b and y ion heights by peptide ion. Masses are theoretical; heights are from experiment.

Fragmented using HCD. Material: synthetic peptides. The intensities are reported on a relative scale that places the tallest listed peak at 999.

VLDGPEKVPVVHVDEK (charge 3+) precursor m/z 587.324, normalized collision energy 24
147.113	40	y1
213.160	220	b2
276.155	430	y2
314.158	50	y5^2
328.187	90	b3
363.693	70	y6^2
385.208	10	b4
391.182	30	y3
419.737	30	b8^2
461.753	230	y8^2
468.263	60	b9^2
490.251	70	y4
511.287	40	y9^2
517.798	50	b10^2
567.332	30	b11^2
575.335	10	y10^2
627.310	150	y5
635.861	70	b12^2
685.396	30	b13^2
688.383	120	y12^2
716.893	340	y13^2
726.378	140	y6
739.398	80	b7
742.909	979	b14^2
774.407	999	y14^2
807.430	70	b15^2
825.446	20	y7
830.949	140	y15^2
838.467	150	b8
922.499	180	y8
1021.568	10	y9
1034.588	70	b10
1133.656	40	b11

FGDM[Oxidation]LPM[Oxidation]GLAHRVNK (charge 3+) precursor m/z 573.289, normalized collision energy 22
147.113	51	y1
205.097	143	b2
261.156	31	y2
320.124	122	b3
327.196	20	y5^2
362.714	41	y6^2
447.767	31	y8^2
467.159	82	b4
516.325	20	y4
521.285	20	y9^2
569.811	999	y10^2
580.244	153	b5
626.353	275	y11^2
679.821	31	b12^2
699.871	214	y12^2
724.421	82	y6
757.384	377	y13^2
785.895	714	y14^2
881.353	31	b8
894.527	20	y8

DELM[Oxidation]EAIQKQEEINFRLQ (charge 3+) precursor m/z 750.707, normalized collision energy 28
147.076	892	y1
245.077	999	b2
260.160	214	y2
358.161	535	b3
395.732	36	y6^2
416.262	143	y3
505.196	214	b4
563.330	321	y4
601.790	36	b10^2
634.239	107	b5
652.852	500	y10^2
666.311	71	b11^2
677.373	892	y5
705.276	250	b6
716.881	285	y11^2
730.832	71	b12^2
773.423	392	y12^2
790.457	571	y6
808.941	464	y13^2
818.360	178	b7
873.463	785	y14^2
919.500	464	y7
946.980	714	y15^2
1003.522	285	y16^2
1048.542	250	y8
1052.523	107	b17^2
1176.601	178	y9
1304.696	36	y10

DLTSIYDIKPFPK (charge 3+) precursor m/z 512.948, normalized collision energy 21
229.118	210	b2
244.166	10	y2
330.166	40	b3
365.237	60	y6^2
488.287	30	y4
504.282	70	y8^2
560.824	70	y9^2
604.340	260	y10^2
654.864	999	y11^2
1007.556	10	y8

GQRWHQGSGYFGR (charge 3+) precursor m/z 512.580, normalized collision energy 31
175.119	60	y1
186.087	50	b2
232.140	100	y2
271.640	20	y4^2
333.167	360	b5^2
342.188	220	b3
343.666	10	y6^2
379.209	220	y3
397.196	589	b6^2
425.707	190	b7^2
436.206	30	y8^2
469.223	90	b8^2
497.734	60	b9^2
504.736	100	y9^2
528.268	80	b4
542.272	110	y4
579.265	70	b10^2
597.776	30	y10^2
599.294	300	y5
652.800	30	b11^2
665.327	619	b5
675.826	100	y11^2
681.310	20	b12^2
686.326	310	y6
743.347	999	y7
793.385	20	b6
850.407	10	b7
871.406	260	y8

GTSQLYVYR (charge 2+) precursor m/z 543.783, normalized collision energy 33
159.076	140	b2
175.119	160	y1
338.182	220	y2
374.167	30	b4
437.251	300	y3
487.251	30	b5
515.272	30	y8^2
600.314	999	y4
713.398	719	y5
841.457	180	y6
928.489	260	y7

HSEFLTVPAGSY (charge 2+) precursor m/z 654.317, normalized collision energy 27
182.081	160	y1
225.098	20	b2
269.113	100	y2
326.135	60	y3
354.141	20	b3
397.172	20	y4
456.235	20	b8^2
494.225	999	y5
501.209	40	b4
520.264	10	b10^2
563.780	10	b11^2
593.293	60	y6
614.293	90	b5
715.341	120	b6
814.409	539	b7
982.499	60	b9
1039.521	50	b10
1126.553	30	b11

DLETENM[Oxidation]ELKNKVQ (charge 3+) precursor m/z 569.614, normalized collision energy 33
147.076	888	y1
229.118	999	b2
246.145	389	y2
358.161	111	b3
374.240	111	y3
488.283	166	y4
503.273	111	y8^2
560.295	333	y9^2
624.816	166	y10^2
675.340	389	y11^2
729.462	55	y6
731.348	166	b12^2
739.861	333	y12^2

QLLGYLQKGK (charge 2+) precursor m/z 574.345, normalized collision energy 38
147.113	999	y1
204.134	450	y2
242.150	609	b2
332.229	579	y3
460.288	310	y4
573.372	330	y5
736.435	120	y6
793.457	490	y7
906.541	480	y8
1019.625	120	y9